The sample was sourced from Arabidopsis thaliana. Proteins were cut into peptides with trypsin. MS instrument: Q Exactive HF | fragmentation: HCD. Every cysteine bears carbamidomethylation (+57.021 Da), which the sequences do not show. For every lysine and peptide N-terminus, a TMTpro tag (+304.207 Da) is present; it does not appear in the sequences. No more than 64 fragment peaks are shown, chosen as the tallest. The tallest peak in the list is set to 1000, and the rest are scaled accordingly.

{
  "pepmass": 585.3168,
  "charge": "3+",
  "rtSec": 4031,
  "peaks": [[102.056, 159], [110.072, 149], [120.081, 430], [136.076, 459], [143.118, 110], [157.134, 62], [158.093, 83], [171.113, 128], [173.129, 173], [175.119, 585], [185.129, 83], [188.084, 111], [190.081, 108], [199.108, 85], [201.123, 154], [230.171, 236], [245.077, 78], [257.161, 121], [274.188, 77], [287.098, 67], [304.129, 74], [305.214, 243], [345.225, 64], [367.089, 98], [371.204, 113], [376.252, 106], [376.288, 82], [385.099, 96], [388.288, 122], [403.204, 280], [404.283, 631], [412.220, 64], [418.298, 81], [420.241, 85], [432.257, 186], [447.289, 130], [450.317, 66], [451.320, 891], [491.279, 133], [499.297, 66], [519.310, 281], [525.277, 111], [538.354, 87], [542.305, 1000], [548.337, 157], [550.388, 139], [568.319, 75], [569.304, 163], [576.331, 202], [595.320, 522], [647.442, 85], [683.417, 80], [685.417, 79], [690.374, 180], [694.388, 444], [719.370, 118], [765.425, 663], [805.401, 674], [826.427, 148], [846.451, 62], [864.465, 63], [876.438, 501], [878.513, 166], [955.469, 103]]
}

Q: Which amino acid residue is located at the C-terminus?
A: Arginine, written R.

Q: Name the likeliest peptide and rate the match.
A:
- VDGNDALAVYSAVR, probability 0.99

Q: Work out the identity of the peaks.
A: 136.08 [imm(Y)]; 143.12 [internal-AV-CO]; 157.13 [internal-AL-CO]; 158.09 [y1-NH3+]; 171.11 [internal-AV]; 175.12 [y1+]; 185.13 [internal-AL]; 257.16 [y2-NH3+]; 274.19 [y2+]; 287.10 [internal-DGN]; 305.21 [cleaved tag]; 345.23 [y3+]; 376.29 [a1+]; 404.28 [b1+]; 432.26 [y4+]; 519.31 [b2+]; 548.34 [a3+]; 576.33 [b3+]; 595.32 [y5+]; 690.37 [b4+]; 694.39 [y6+]; 765.43 [y7+]; 805.40 [b5+]; 876.44 [b6+]; 878.51 [y8+]

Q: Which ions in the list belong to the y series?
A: y1, y2, y3, y4, y5, y6, y7 and y8.

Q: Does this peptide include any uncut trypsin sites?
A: None.

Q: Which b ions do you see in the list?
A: b1, b2, b3, b4, b5 and b6.